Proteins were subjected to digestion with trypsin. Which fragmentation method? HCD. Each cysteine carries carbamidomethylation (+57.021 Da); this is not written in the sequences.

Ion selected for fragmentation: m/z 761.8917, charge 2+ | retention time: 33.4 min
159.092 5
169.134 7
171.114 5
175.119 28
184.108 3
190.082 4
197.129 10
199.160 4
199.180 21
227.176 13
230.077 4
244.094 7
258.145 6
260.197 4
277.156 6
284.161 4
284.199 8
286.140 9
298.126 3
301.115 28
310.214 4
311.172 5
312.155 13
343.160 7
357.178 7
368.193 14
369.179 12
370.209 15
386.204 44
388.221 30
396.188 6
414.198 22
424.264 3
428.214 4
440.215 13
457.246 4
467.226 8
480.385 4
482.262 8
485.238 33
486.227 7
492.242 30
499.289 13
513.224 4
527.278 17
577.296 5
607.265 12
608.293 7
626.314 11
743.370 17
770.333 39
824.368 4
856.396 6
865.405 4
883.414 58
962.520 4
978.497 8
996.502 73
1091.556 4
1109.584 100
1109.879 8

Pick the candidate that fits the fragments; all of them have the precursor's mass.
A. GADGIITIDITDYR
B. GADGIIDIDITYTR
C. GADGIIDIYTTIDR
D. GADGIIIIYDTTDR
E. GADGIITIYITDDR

Option D: GADGIIIIYDTTDR. Count of matched b and y ions: 7 for A, 7 for B, 7 for C, 11 for D and 7 for E.

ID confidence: 99%
Fragment assignments:
  171.11 int. GI
  175.12 y1+
  199.18 int. II-CO
  227.18 int. II
  244.09 b3+
  277.16 int. IY
  284.20 int. GII
  286.14 int. DGI
  301.12 b4+
  357.18 int. ADGI
  386.20 a5+
  396.19 b5-H2O+
  414.20 b5+
  492.24 y4+
  499.29 a6+
  527.28 b6+
  607.27 y5+
  770.33 y6+
  865.41 y7-H2O+
  883.41 y7+
  978.50 y8-H2O+
  996.50 y8+
  1109.58 y9+